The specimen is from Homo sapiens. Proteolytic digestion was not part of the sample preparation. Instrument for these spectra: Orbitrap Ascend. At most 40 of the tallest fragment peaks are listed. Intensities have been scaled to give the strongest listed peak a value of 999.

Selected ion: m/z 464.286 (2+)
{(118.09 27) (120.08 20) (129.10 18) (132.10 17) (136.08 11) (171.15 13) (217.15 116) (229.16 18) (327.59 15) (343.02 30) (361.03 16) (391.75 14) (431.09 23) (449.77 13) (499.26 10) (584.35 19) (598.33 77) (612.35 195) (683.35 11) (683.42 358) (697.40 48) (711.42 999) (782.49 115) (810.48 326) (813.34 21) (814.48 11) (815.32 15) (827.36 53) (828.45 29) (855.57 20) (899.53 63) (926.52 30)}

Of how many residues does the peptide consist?
9 residues in total.

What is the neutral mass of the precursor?
By the relation M = (m/z − 1.00728) × 2, M is 926.557 Da.

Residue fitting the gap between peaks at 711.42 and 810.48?
The difference is 99.06, which corresponds to valine (V), residue mass 99.07.

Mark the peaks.
118.09 -> y1; 217.15 -> y2; 814.48 -> y8; 612.35 -> b6; 711.42 -> b7; 810.48 -> b8; 584.35 -> a6; 683.42 -> a7; 782.49 -> a8; 499.26 -> int(PRSSA); 598.33 -> int(PRSSAV)

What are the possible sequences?
LPRSSAVVV, probability 0.95

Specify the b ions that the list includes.
b6, b7 and b8.

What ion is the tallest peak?
m/z 711.42 corresponds to b7, i.e. the first 7 residues (LPRSSAV), charge 1+.

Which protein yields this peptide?
E3 ubiquitin-protein ligase TRIP12 (TRIP12, Q14669), residues 512 to 520.

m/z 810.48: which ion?
At m/z 810.48: b8, corresponding to the first 8 residues (LPRSSAVV), charge 1+.